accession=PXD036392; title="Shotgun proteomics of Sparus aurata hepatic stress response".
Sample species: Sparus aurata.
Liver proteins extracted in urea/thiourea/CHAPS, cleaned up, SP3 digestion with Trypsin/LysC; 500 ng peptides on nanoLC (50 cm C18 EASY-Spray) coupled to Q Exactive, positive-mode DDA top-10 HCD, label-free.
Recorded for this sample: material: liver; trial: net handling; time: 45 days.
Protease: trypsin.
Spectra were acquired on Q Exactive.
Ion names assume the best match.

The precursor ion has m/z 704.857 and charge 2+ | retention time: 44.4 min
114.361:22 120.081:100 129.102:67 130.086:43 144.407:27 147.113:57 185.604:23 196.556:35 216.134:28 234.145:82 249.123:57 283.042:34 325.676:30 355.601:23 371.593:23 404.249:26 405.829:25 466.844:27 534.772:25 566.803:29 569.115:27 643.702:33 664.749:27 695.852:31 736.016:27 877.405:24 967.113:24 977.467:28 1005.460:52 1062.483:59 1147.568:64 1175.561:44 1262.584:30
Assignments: Imm-F = 120.081; y1-H2O = 129.102; y1-NH3 = 130.086; y1 = 147.113; y2-H2O = 216.134; y2 = 234.145; a2 = 249.123; y4 = 404.249; y11^2 = 566.803; precursor-H2O^2 = 695.852; a9 = 977.467; b9 = 1005.460; b10 = 1062.483; a11 = 1147.568; b11 = 1175.561
Peptide: FEGGDRTLEGLSK
Match probability: 90%
Modifications: none
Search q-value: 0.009
Protein match: Protein disulfide-isomerase A4 (PDIA4, A0A671WKI0)
Protein positions: 612-624
Residues the ladder does not order: F1-E2, G3-E9